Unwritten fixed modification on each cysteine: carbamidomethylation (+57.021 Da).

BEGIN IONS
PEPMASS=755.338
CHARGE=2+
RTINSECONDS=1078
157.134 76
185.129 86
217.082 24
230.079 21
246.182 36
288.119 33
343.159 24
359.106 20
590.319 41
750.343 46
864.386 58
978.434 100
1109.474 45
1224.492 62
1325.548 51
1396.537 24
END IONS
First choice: IATDMNNCSGAEVK
Match confidence: confident
Mods: only the fixed ones
Share of listed intensity explained: 88%
Cleavages seen: 8 of 13
Precursor neutral mass: 1508.661 Da
Ions assigned: 246.18 (y2); 590.32 (y6); 750.34 (y7); 864.39 (y8); 978.43 (y9); 1109.47 (y10); 1224.49 (y11); 1325.55 (y12); 185.13 (b2); 157.13 (a2); 217.08 (int. TD); 288.12 (int. ATD)

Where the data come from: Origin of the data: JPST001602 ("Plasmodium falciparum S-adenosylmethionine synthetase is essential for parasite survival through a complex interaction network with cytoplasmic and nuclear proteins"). Conditions of this sample: organism: Plasmodium falciparum; strain: NF54; extract: streptavidin pull-down of biotinylated proteins; method: nanoLC-MS/MS Orbitrap Exploris 480 DDA positive mode. Proteolysis was carried out with trypsin. For these spectra the fragmentation method was HCD.